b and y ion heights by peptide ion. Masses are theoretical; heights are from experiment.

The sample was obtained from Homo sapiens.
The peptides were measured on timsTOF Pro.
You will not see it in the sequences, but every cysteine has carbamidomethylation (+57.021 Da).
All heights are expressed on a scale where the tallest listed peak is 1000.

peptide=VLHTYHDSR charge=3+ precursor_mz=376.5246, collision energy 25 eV
257.6221 (156) (y4 2+)
262.1510 (977) (y2)
339.1537 (96) (y5 2+)
350.2187 (97) (b3)
377.1779 (585) (y3)
389.6776 (132) (y6 2+)
451.2664 (28) (b4)
458.2070 (174) (y7 2+)
514.2368 (567) (y4)
514.7490 (44) (y8 2+)
614.3297 (18) (b5)
677.3002 (842) (y5)
778.3478 (1000) (y6)
915.4067 (47) (y7)

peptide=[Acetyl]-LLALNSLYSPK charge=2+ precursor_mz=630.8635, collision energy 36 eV
244.1656 (1000) (y2)
269.1860 (744) (b2)
331.1976 (907) (y3)
340.2231 (752) (b3)
494.2609 (620) (y4)
567.3501 (574) (b5)
607.3450 (721) (y5)
654.3821 (326) (b6)
694.3770 (876) (y6)
808.4199 (752) (y7)
921.5040 (752) (y8)
992.5411 (876) (y9)
1105.6252 (426) (y10)

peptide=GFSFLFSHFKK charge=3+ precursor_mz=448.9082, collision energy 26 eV
275.2078 (689) (y2)
397.2214 (1000) (y6 2+)
453.7634 (757) (y7 2+)
527.2977 (595) (y8 2+)
559.3351 (986) (y4)
570.8137 (622) (y9 2+)
646.3671 (797) (y5)
793.4355 (689) (y6)
906.5196 (622) (y7)

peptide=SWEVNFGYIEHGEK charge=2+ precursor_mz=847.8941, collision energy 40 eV
274.1186 (241) (b2)
276.1554 (252) (y2)
333.1768 (155) (y3)
403.1612 (1000) (b3)
470.2358 (432) (y4)
502.2296 (252) (b4)
599.2784 (223) (y5)
616.2725 (40) (b5)
712.3624 (115) (y6)
763.3409 (130) (b6)
875.4258 (205) (y7)
932.4472 (284) (y8)
983.4258 (219) (b8)
1079.5156 (112) (y9)
1096.5098 (36) (b9)
1193.5586 (209) (y10)
1292.6270 (166) (y11)
1421.6696 (36) (y12)

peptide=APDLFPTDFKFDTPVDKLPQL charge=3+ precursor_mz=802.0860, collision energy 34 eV
284.1241 (562) (b3)
357.2133 (728) (y3)
397.2082 (816) (b4)
455.2738 (579) (y8 2+)
470.2973 (351) (y4)
544.2766 (1000) (b5)
563.3112 (509) (y10 2+)
598.3923 (395) (y5)
640.3215 (491) (b11 2+)
641.3293 (96) (b6)
697.8350 (702) (b12 2+)
700.8928 (675) (y12 2+)
713.4192 (342) (y6)
748.3588 (640) (b13 2+)
774.4271 (202) (y13 2+)
796.8852 (614) (b14 2+)
812.4876 (237) (y7)
831.9405 (395) (y14 2+)
857.4040 (386) (b8)
882.4644 (412) (y15 2+)
903.9329 (597) (b16 2+)
909.5404 (1000) (y8)
930.9907 (675) (y16 2+)
967.9803 (605) (b17 2+)
1004.5250 (526) (y17 2+)
1010.5881 (96) (y9)
1024.5223 (474) (b18 2+)
1061.0670 (930) (y18 2+)
1118.5804 (438) (y19 2+)
1125.6150 (96) (y10)
1132.5674 (96) (b10)
1137.0781 (202) (b20 2+)
1272.6835 (219) (y11)
1394.6627 (211) (b12)

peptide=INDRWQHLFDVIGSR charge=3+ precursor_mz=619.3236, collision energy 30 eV
319.1725 (455) (y3)
343.1745 (515) (b5 2+)
407.2037 (558) (b6 2+)
432.2565 (297) (y4)
453.7558 (436) (y8 2+)
475.7332 (1000) (b7 2+)
499.2623 (370) (b4)
531.3250 (297) (y5)
532.2752 (673) (b8 2+)
605.8094 (661) (b9 2+)
646.3519 (624) (y6)
663.3229 (733) (b10 2+)
685.3416 (455) (b5)
712.8571 (418) (b11 2+)
757.4048 (485) (y12 2+)
793.4203 (903) (y7)
797.9099 (388) (b13 2+)
813.4002 (345) (b6)
871.9397 (388) (y14 2+)
906.5043 (230) (y8)
950.4591 (309) (b7)
1043.5632 (79) (y9)
1063.5432 (133) (b8)

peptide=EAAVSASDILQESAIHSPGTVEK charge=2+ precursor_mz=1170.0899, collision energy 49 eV
272.1241 (505) (b3)
276.1554 (517) (y2)
371.1925 (461) (b4)
375.2238 (725) (y3)
533.2930 (253) (y5)
616.2937 (517) (b7)
630.3457 (648) (y6)
717.3777 (231) (y7)
731.3206 (110) (b8)
844.4047 (901) (b9)
854.4366 (1000) (y8)
957.4888 (297) (b10)
967.5208 (505) (y9)
1038.5579 (583) (y10)
1254.6324 (406) (y12)
1301.6219 (275) (b13)
1608.8591 (231) (y15)

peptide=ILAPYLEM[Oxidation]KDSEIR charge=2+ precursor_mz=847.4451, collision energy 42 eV
227.1754 (396) (b2)
288.2030 (901) (y2)
298.2125 (670) (b3)
395.2653 (1000) (b4)
417.2456 (374) (y3)
504.2776 (835) (y4)
558.3286 (527) (b5)
619.3046 (791) (y5)
671.4127 (220) (b6)
747.3995 (791) (y6)
800.4553 (472) (b7)
894.4349 (517) (y7)
1023.4775 (583) (y8)
1136.5616 (253) (y9)
1190.6125 (472) (b10)
1299.6249 (780) (y10)
1396.6777 (374) (y11)

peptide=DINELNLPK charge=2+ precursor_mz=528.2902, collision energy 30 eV
229.1183 (332) (b2)
244.1656 (565) (y2)
343.1612 (415) (b3)
357.2496 (523) (y3)
471.2926 (570) (y4)
472.2038 (471) (b4)
584.3766 (446) (y5)
585.2878 (332) (b5)
699.3308 (197) (b6)
713.4192 (244) (y6)
812.4149 (181) (b7)
827.4622 (1000) (y7)

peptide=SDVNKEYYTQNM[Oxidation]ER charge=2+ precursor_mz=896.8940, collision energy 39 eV
302.1347 (595) (b3)
304.1616 (676) (y2)
416.1776 (243) (b4)
451.1969 (243) (y3)
544.2725 (406) (b5)
565.2399 (937) (y4)
673.3151 (1000) (b6)
693.2985 (496) (y5)
794.3461 (784) (y6)
836.3785 (396) (b7)
957.4095 (90) (y7)
999.4418 (360) (b8)
1120.4728 (198) (y8)
1249.5154 (469) (y9)
1342.5909 (432) (b11)

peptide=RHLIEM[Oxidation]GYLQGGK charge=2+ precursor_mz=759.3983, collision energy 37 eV
261.1557 (1000) (y3)
389.2143 (626) (y4)
407.2514 (278) (b3)
502.2984 (287) (y5)
520.3354 (391) (b4)
649.3780 (809) (b5)
796.4134 (548) (b6)
853.4349 (522) (b7)
1016.4982 (244) (b8)
1129.5823 (200) (b9)
1257.6409 (487) (b10)
1314.6624 (252) (b11)
1371.6838 (217) (b12)

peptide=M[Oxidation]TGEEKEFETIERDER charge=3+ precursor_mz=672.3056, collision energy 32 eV
249.0904 (289) (b2)
288.1484 (395) (y4 2+)
304.1616 (1000) (y2)
306.1118 (478) (b3)
435.1544 (283) (b4)
459.7356 (333) (y7 2+)
524.2569 (306) (y8 2+)
549.2264 (206) (b9 2+)
564.1970 (350) (b5)
597.7911 (583) (y9 2+)
656.2923 (139) (b11 2+)
662.3124 (161) (y10 2+)
692.2920 (128) (b6)
704.3322 (261) (y5)
726.3599 (267) (y11 2+)
790.8812 (628) (y12 2+)
821.3345 (56) (b7)
856.3776 (467) (b14 2+)
883.9132 (411) (y14 2+)
934.4371 (328) (y15 2+)

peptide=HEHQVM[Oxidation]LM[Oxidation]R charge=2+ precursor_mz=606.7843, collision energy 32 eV
267.1088 (1000) (b2)
322.1544 (380) (y2)
404.1677 (690) (b3)
435.2384 (267) (y3)
532.2263 (506) (b4)
582.2738 (160) (y4)
631.2947 (457) (b5)
681.3422 (233) (y5)
778.3301 (114) (b6)
809.4008 (273) (y6)
891.4141 (236) (b7)
946.4597 (632) (y7)
1038.4496 (114) (b8)
1075.5023 (153) (y8)

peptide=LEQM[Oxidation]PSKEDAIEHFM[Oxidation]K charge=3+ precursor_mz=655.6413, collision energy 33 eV
243.1339 (252) (b2)
289.6414 (239) (y4 2+)
294.1482 (363) (y2)
354.1627 (330) (y5 2+)
371.1925 (647) (b3)
410.7047 (138) (y6 2+)
415.7075 (190) (b7 2+)
441.2166 (448) (y3)
446.2233 (306) (y7 2+)
480.2288 (206) (b8 2+)
503.7368 (96) (y8 2+)
518.2279 (486) (b4)
537.7422 (252) (b9 2+)
568.2581 (138) (y9 2+)
573.2608 (278) (b10 2+)
578.2755 (593) (y4)
615.2807 (70) (b5)
629.8029 (92) (b11 2+)
632.3055 (171) (y10 2+)
675.8215 (199) (y11 2+)
694.3241 (63) (b12 2+)
702.3127 (155) (b6)
707.3181 (1000) (y5)
724.3480 (864) (y12 2+)
762.8536 (101) (b13 2+)
797.8657 (333) (y13 2+)
820.4022 (495) (y6)
830.4077 (269) (b7)
836.3878 (24) (b14 2+)
861.8949 (433) (y14 2+)
891.4393 (208) (y7)
909.9055 (94) (b15 2+)
926.4162 (333) (y15 2+)
959.4503 (129) (b8)
1006.4662 (125) (y8)
1074.4772 (50) (b9)
1135.5088 (232) (y9)
1145.5143 (232) (b10)
1263.6038 (22) (y10)
1350.6359 (101) (y11)
1387.6410 (94) (b12)
1447.6886 (88) (y12)